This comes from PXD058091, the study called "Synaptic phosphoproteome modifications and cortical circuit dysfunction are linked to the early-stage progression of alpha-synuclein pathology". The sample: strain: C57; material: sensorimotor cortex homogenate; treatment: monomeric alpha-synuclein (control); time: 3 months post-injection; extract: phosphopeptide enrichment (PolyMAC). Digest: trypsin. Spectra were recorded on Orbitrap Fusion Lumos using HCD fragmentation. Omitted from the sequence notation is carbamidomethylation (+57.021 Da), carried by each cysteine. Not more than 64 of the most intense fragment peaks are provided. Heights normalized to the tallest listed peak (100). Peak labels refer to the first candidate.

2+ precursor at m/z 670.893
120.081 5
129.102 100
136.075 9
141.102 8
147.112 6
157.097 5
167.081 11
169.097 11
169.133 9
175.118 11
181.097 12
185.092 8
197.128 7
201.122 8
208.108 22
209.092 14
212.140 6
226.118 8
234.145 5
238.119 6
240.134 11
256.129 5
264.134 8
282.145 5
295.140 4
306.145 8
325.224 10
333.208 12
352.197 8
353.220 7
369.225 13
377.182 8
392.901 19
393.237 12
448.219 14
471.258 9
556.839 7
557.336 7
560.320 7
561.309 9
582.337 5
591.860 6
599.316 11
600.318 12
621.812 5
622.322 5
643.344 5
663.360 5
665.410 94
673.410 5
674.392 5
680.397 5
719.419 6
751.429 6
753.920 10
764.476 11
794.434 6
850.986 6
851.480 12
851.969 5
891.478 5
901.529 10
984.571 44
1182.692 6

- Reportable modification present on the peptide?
  No, none to report.

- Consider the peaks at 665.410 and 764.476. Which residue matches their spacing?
  Here the gap is 99.066, a match for valine (V) with its residue mass of 99.068.

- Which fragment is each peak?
  175.118 [y1 +R], 369.225 [y3 +PP], 665.410 [y6 +PAK], 333.208 [y6^2], 764.476 [y7 +V], 901.529 [y8 +H], 591.860 [y11^2 +PAL], 256.129 [b3 +GTP], 352.197 [y3-NH3], 238.119 [b3-H2O]

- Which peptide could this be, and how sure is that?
  GTPALHVPAKPPR
Posterior probability: 0.99

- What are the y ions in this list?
  y1, y3, y6, y7, y8 and y11.